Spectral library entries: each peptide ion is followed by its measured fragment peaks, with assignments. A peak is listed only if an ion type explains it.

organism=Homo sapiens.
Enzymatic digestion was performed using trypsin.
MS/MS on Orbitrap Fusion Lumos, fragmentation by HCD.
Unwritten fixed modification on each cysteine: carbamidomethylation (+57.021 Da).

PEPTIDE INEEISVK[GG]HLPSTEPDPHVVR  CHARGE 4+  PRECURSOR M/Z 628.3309
Peak: 175.1186, Intensity: 6 y1; Peak: 185.0917, Intensity: 4 PS internal; Peak: 200.1401, Intensity: 3 a2; Peak: 211.1075, Intensity: 6 b2-NH3; Peak: 213.0866, Intensity: 8 PD internal;
Peak: 226.0830, Intensity: 3 NE-H2O internal; Peak: 228.1338, Intensity: 24 b2; Peak: 231.0970, Intensity: 5 TE internal; Peak: 235.1182, Intensity: 7 PH internal; Peak: 244.0921, Intensity: 12 NE internal;
Peak: 255.6609, Intensity: 17 y4^2+; Peak: 259.0918, Intensity: 7 EE internal; Peak: 268.1290, Intensity: 4 PST-H2O internal; Peak: 274.1862, Intensity: 6 y2; Peak: 286.1399, Intensity: 3 PST internal;
Peak: 304.1873, Intensity: 100 y5^2+; Peak: 340.1489, Intensity: 3 b3-NH3; Peak: 357.1765, Intensity: 9 b3; Peak: 373.1352, Intensity: 11 NEE internal; Peak: 373.2549, Intensity: 15 y3;
Peak: 410.2271, Intensity: 23 y7^2+; Peak: 415.1823, Intensity: 11 PSTE internal; Peak: 465.7432, Intensity: 5 y8-H2O^2+; Peak: 469.1939, Intensity: 3 b4-NH3; Peak: 486.2191, Intensity: 13 b4;
Peak: 493.2880, Intensity: 8 y4-NH3; Peak: 510.3180, Intensity: 10 y4; Peak: 574.2849, Intensity: 5 b9-NH3^2+; Peak: 599.3000, Intensity: 5 b5; Peak: 607.3673, Intensity: 69 y5;
Peak: 617.3145, Intensity: 24 y11^2+; Peak: 638.0062, Intensity: 8 y16^3+; Peak: 675.6965, Intensity: 9 y17^3+; Peak: 742.3809, Intensity: 3 y13^2+; Peak: 799.7384, Intensity: 3 y20^3+;
Peak: 800.0792, Intensity: 9 y20^3+ M+1; Peak: 819.4446, Intensity: 42 y7; Peak: 837.4346, Intensity: 3 b14-H2O^2+; Peak: 846.4216, Intensity: 6 b14^2+; Peak: 863.4573, Intensity: 3 y14^2+;
Peak: 863.9548, Intensity: 5 y14^2+ M+1; Peak: 948.4871, Intensity: 7 y8; Peak: 952.4681, Intensity: 5 b16^2+; Peak: 956.5046, Intensity: 16 y16^2+; Peak: 1013.0497, Intensity: 7 y17^2+;
Peak: 1049.5344, Intensity: 8 y9; Peak: 1077.5754, Intensity: 3 y18^2+; Peak: 1119.5438, Intensity: 5 y10-NH3; Peak: 1136.5695, Intensity: 7 y10; Peak: 1147.5730, Intensity: 5 b9-NH3;
Peak: 1164.5944, Intensity: 6 b9; Peak: 1216.5944, Intensity: 3 y11-NH3; Peak: 1233.6177, Intensity: 28 y11
Match confidence: high, 99%